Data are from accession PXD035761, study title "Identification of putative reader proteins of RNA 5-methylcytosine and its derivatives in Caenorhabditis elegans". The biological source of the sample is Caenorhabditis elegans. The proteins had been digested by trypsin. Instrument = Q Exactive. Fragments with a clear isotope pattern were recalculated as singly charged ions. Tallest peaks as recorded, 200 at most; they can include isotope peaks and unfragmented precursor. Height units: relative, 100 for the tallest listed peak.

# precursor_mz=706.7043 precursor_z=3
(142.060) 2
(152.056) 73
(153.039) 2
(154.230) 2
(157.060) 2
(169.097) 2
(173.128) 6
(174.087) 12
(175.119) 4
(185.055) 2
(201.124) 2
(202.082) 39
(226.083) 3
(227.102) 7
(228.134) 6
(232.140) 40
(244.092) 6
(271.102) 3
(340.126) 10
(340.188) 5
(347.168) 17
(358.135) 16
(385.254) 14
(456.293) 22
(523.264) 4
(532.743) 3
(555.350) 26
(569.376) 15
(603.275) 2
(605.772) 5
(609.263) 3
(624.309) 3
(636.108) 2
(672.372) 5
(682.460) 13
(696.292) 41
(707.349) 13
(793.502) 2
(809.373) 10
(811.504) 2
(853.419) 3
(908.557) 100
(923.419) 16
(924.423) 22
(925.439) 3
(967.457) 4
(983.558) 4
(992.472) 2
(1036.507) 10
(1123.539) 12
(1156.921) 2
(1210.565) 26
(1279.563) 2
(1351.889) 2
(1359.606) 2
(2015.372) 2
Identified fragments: 175.119 y1, 385.254 y3, 456.293 y4, 569.376 y5, 682.460 y6, 811.504 y7, 908.557 y8, 523.264 b5, 624.309 b6, 853.419 b8, 967.457 b9, 605.772 b11++, 793.502 y7-H2O, 532.743 b10-NH3++, 340.126 internal-NNE-H2O, 340.188 internal-PEL, 358.135 internal-NNE
Peptide: GAH[+57.0215]TVTTQNNEPELLAPLR
P(correct): 0.65